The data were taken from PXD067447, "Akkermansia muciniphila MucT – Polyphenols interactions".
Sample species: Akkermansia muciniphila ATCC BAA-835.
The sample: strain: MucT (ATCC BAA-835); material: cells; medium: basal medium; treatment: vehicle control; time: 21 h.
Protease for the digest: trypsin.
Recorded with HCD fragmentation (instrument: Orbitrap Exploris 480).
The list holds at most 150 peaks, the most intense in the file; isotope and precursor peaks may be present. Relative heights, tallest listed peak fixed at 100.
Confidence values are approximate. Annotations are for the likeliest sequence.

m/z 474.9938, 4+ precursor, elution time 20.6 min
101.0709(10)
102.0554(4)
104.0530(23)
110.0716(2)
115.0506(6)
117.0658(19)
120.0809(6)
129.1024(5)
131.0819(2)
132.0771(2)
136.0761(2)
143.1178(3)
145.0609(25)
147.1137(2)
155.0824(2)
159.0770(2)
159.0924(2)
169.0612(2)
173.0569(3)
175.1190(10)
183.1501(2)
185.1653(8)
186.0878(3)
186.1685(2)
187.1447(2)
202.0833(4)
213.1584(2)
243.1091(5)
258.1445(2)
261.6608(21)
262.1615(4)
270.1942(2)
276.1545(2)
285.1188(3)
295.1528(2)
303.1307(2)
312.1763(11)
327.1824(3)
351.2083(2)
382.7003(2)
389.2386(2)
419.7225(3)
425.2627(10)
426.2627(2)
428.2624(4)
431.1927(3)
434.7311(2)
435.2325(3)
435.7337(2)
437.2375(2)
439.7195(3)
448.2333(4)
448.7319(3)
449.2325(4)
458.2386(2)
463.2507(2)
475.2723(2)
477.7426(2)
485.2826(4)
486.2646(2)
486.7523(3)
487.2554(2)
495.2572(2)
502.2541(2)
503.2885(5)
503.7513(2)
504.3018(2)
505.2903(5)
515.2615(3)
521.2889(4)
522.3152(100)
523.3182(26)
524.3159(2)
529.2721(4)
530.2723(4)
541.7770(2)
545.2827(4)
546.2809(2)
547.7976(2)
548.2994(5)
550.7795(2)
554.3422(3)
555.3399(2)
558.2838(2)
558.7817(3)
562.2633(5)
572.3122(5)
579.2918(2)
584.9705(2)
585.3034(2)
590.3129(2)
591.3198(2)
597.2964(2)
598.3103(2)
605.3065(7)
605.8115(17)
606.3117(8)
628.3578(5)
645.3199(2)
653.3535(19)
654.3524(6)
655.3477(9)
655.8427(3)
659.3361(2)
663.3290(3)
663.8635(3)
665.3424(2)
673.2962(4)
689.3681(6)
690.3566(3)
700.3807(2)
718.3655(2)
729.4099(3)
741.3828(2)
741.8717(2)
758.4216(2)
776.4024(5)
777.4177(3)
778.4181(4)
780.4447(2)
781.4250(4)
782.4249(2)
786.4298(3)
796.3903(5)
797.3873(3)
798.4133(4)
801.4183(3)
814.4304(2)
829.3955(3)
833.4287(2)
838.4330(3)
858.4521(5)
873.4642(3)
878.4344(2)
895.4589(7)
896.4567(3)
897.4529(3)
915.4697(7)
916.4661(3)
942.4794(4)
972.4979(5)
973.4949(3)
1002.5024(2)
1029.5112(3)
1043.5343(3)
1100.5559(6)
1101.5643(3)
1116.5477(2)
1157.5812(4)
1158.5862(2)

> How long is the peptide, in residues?
Its length is 18 residues.

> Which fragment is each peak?
522.32 y4, 523.32 y4 iso1, 145.06 b2, 104.05 imm. M, 261.66 y4++, 117.07 a2, 653.35 y5, 312.18 y2, 425.26 y3, 175.12 y1, 101.07 imm. Q, 895.46 y8, 120.08 imm. F, 654.35 y5 iso1, 115.05 int GG, 572.31 b6, 243.11 int GGQ, 505.29 y4-NH3, 781.43 y6, 202.08 b3, 530.27 b11++, 262.16 y4++ iso1, 102.06 imm. E, 428.26 int GTIR, 448.23 y8++, 327.18 y5++, 285.12 b4-H2O, 186.09 int GQ, 448.73 y8++ iso1, 896.46 y8 iso1, 558.78 b12++, 439.72 y8-NH3++, 663.33 y12++, 431.19 int PGFE, 838.43 y7, 419.72 y7++, 897.45 y8 iso2, 873.46 b9, 110.07 imm. H, 584.97 y16+++, 585.30 y16+++ iso1, 382.70 y6-NH3++, 131.08 int GT-CO, 270.19 int IR, 741.38 y13++, 303.13 b4, 1002.50 b10, 503.75 y9-H2O++, 1116.55 b12, 782.42 y6 iso1, 437.24 b9++, 504.30 y4-H2O, 426.26 y3 iso1, 295.15 y2-NH3, 878.43 y8-NH3, 155.08 int PG, 159.08 int GT

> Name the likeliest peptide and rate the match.
SGGTIRPGFEGGQMPLHR (very high)

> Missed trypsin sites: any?
No, none.

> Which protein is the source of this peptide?
Large ribosomal subunit protein uL15 (rplO, B2UQM8), residues 43 to 60.